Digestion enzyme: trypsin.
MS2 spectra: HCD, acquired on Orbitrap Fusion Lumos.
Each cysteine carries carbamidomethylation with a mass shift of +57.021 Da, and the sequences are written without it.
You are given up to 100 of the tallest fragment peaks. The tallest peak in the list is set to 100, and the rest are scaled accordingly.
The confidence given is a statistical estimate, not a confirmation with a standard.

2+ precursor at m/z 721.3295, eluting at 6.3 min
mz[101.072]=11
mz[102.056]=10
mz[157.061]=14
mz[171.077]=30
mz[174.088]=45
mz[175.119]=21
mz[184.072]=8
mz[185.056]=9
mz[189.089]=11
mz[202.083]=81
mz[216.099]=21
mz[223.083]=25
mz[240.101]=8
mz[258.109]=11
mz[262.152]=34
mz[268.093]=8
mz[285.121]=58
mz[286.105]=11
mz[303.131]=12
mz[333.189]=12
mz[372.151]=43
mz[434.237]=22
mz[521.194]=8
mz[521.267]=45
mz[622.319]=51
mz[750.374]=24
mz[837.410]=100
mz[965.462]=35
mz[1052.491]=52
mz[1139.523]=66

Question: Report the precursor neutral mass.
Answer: 1440.644 Da, i.e. (m/z − 1.00728) × 2.

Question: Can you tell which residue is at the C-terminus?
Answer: Arginine, i.e. R.

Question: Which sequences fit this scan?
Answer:
* NSTSSQSQTSTASR, probability 0.99

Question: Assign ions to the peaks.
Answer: 175.119 (y_1) | 262.152 (y_2) | 333.189 (y_3) | 434.237 (y_4) | 521.267 (y_5) | 622.319 (y_6) | 750.374 (y_7) | 837.410 (y_8) | 965.462 (y_9) | 1052.491 (y_10) | 1139.523 (y_11) | 202.083 (b_2) | 303.131 (b_3) | 184.072 (b_2-H2O) | 185.056 (b_2-NH3) | 285.121 (b_3-H2O) | 286.105 (b_3-NH3) | 372.151 (b_4-H2O) | 174.088 (a_2) | 171.077 (int ST-H2O) | 189.089 (int ST) | 216.099 (int SQ) | 101.072 (Imm-Q)

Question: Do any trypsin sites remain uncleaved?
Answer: Count: 0.

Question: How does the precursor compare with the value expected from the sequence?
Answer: The expected m/z is 721.3293, making the error +0.3 ppm.

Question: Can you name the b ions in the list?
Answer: b2 and b3.

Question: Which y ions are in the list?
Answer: y1, y2, y3, y4, y5, y6, y7, y8, y9, y10 and y11.